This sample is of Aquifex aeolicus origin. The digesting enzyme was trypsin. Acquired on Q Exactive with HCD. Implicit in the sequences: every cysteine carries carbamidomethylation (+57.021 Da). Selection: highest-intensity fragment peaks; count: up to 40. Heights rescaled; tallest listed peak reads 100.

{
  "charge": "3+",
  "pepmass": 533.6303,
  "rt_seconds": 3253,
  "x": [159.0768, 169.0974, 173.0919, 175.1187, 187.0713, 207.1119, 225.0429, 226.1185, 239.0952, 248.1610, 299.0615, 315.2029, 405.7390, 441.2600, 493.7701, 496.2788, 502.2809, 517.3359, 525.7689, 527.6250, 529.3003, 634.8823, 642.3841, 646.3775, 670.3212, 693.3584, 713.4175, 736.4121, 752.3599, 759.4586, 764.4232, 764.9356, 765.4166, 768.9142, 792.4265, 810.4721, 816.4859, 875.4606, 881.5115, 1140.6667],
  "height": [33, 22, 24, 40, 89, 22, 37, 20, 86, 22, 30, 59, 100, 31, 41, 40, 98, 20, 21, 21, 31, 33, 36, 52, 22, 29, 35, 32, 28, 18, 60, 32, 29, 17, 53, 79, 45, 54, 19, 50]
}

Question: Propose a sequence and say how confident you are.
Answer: AGSDKPNLGIEELKK 99%

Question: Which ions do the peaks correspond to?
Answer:
  517.3359 y4
  646.3775 y5
  759.4586 y6
  816.4859 y7
  1140.6667 y10
  634.8823 y11²⁺
  764.4232 y14²⁺
  670.3212 b7
  527.6250 prec-H2O³⁺
Probable co-eluting peptide: GEAPAIVDPAK [z=2] - b2 187.0713, y3 315.2029, y5 529.3003, y6 642.3841, y7 713.4175, y8 810.4721, y9 881.5115